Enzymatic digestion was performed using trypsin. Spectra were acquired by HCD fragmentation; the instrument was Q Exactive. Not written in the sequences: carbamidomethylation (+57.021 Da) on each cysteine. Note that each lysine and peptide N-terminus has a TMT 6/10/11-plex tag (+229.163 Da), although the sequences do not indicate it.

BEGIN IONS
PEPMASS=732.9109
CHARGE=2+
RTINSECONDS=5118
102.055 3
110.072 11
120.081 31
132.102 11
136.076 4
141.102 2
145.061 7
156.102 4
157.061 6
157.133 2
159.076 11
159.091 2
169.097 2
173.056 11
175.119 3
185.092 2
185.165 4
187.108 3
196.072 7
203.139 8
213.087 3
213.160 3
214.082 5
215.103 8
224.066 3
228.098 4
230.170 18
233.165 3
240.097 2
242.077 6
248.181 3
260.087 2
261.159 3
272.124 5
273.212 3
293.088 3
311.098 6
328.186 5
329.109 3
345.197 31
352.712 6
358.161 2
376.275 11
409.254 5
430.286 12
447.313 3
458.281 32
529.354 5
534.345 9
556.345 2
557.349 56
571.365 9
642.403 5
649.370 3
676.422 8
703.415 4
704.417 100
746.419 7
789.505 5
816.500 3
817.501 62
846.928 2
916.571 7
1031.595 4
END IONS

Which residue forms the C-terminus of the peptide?
Leucine or isoleucine [L/I].

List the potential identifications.
DIVFLVDGSSAL
Estimated probability: 99%

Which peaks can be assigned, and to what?
immonium F (120.08), y1 (132.10), int(GS) (145.06), int(SA) (159.08), int(DG) (173.06), int(IV-CO) (185.17), int(VD-CO) (187.11), y2 (203.14), int(IV) (213.16), int(VD) (215.10), intact tag (230.17), int(FL-CO) (233.17), int(DGS-H2O) (242.08), int(DGS) (260.09), int(FL) (261.16), int(VDG) (272.12), int(LVD) (328.19), b1 (345.20), a2 (430.29), b2 (458.28), a3 (529.35), b3 (557.35), a4 (676.42), b4 (704.42), a5 (789.51), b5 (817.50), b6 (916.57), b7 (1031.60)

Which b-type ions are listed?
b1, b2, b3, b4, b5, b6 and b7.

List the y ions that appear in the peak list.
y1 and y2.

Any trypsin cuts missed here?
Zero missed sites.

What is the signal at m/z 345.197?
What appears at m/z 345.197 is b1, namely the first residue (D), charge 1+.